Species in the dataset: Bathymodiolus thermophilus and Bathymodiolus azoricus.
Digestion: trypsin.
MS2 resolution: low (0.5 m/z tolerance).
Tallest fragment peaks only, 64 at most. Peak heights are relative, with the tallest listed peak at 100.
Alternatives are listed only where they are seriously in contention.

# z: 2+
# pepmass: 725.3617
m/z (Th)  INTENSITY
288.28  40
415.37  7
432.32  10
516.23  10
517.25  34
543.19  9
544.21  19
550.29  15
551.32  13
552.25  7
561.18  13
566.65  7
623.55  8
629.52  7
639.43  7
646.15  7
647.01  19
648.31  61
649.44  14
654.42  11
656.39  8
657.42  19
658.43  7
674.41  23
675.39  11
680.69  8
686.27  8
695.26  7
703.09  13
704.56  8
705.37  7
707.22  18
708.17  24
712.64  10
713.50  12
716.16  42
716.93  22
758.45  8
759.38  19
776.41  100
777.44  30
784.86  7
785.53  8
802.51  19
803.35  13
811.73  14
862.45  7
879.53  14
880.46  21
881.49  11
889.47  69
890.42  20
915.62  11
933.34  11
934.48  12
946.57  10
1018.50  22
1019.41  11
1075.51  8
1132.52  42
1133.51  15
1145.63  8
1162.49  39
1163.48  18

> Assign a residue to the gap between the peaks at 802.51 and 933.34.
The distance between the peaks is 130.83, which fits the residue mass of methionine (M), 131.04.

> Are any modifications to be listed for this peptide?
No, there is none to report.

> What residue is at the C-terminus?
The residue is arginine (R).

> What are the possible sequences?
* FGINEIQMNDIR - high

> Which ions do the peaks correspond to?
* 776.41 = y6
* 889.47 = y7
* 648.31 = y5
* 716.16 = prec-H2O++
* 1132.52 = y9
* 288.28 = y2
* 1162.49 = b10
* 517.25 = y4
* 777.44 = y6 isotope
* 674.41 = b6
* 1018.50 = y8
* 890.42 = y7 isotope
* 544.21 = b5-NH3
* 657.42 = b6-NH3
* 802.51 = b7
* 759.38 = y6-NH3
* 1163.48 = b10 isotope
* 1133.51 = y9 isotope
* 649.44 = y5 isotope
* 561.18 = b5
* 1019.41 = y8 isotope
* 933.34 = b8
* 675.39 = b6 isotope
* 432.32 = b4
* 543.19 = b5-H2O
* 656.39 = b6-H2O
* 623.55 = y10++
* 785.53 = b7-NH3
* 1145.63 = b10-NH3
* 566.65 = y9++
* 415.37 = b4-NH3
* 658.43 = b6-NH3 isotope

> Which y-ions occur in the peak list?
y2, y4, y5, y6, y7, y8, y9 and y10.

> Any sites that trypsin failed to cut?
Missed sites: 0.

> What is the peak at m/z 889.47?
Identity of m/z 889.47: y7 - the last 7 residues (IQMNDIR), charge 1+.

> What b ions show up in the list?
b4, b5, b6, b7, b8 and b10.